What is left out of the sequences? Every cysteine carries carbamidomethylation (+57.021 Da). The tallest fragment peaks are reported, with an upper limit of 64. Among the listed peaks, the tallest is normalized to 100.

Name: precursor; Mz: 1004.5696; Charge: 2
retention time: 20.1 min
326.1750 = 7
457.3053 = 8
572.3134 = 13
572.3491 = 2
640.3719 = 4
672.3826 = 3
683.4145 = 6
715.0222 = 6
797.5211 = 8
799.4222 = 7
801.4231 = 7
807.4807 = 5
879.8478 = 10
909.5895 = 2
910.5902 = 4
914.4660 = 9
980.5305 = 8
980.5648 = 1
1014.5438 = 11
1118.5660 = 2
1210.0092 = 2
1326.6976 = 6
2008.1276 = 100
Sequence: VPVEFVQDGQIILNIAPR
Match probability: 0.90
Theoretical neutral mass: 2007.1153 Da
Intensity explained: 59%
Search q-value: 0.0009
Precursor neutral mass: 2007.125 Da
Order not fixed by the main ion series: V1-F5, V6-Q7, G9-Q10, L13-R18
Ion assignments: y6 (683.4145), y8 (909.5895), b5 (572.3134), b7 (799.4222), b8 (914.4660), precursor (2008.1276)

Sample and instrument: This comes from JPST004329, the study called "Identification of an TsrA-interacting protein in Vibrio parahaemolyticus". Protease for the digest: trypsin.